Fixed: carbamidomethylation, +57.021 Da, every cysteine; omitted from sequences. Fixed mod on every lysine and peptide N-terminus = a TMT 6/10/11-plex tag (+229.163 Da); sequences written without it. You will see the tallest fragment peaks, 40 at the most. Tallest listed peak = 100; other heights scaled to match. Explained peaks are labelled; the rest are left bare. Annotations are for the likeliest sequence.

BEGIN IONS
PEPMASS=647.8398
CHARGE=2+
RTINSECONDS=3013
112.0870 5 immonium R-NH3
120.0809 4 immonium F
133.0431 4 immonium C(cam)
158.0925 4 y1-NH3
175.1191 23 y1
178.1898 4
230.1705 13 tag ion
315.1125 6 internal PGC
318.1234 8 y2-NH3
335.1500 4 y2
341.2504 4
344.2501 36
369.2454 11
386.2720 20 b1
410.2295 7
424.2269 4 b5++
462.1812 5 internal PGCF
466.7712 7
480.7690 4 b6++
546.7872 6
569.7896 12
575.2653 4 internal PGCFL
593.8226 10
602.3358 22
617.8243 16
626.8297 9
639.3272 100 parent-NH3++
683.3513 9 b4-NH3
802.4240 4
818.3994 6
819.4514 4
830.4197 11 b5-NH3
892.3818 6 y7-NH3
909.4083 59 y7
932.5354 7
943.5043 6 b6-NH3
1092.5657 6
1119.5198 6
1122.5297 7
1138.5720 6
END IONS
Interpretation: RPGCFLCR
Reliability: 98%
Precursor error: +1.0 ppm | Intensity explained: 61% | Bonds covered: 4 of 7 | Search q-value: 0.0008 | Protein's organism: Homo sapiens

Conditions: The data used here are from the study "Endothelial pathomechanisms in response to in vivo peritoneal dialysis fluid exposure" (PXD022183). The material is from Homo sapiens. The study examines how exposure to conventional glucose-based peritoneal dialysis fluid changes the proteome of peritoneal vascular endothelium. Omental arterioles were micro-dissected from biopsies of children on peritoneal dialysis and of age-matched controls with normal renal function, then compared by TMT multiplexed proteomics; a parallel in vitro endothelial cell model tested dialysis fluid with and without alanyl-glutamine. The sample was digested using trypsin. The spectra come from Q Exactive, and fragmentation was by HCD.